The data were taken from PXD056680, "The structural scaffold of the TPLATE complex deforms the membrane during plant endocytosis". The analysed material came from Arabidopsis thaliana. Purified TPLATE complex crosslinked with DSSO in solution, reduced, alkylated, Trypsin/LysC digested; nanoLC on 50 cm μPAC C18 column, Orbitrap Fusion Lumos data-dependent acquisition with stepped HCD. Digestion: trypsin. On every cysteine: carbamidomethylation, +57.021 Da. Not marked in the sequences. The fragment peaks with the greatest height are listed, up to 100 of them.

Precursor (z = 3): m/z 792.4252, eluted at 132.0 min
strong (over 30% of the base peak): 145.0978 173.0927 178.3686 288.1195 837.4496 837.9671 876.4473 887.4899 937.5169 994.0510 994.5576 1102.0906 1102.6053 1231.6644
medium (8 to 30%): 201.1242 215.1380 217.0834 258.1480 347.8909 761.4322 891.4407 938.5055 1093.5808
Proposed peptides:
  TADTLTVESLLELLDEESLRK	0.90
Elemental formula: C102H175N25O39
Theoretical neutral mass: 2374.2479 Da
Precursor error: +2.5 ppm
Share of listed intensity explained: 76%
Backbone bonds with an ion: 8 of 20
Protein: Carbon catabolite repressor protein 4 homolog 1 (CCR4-1, Q8W0Z9)
Position in protein: 550-570
Precursor neutral mass: 2374.254 Da
Stretches of unproven order: T1-A2, T6-V7, E8-L11, D15-K21
Fragment annotation: a2 145.0978, b2 173.0927, internal-TV 201.1242, internal-TL 215.1380, internal-DT 217.0834, b3 288.1195, y14++ 837.4496, y7 876.4473, y16++ 937.5169, y17++ 994.0510, y17++ isotope 994.5576, y19-NH3++ 1093.5808, y19++ 1102.0906, y9 1102.6053, y10 1231.6644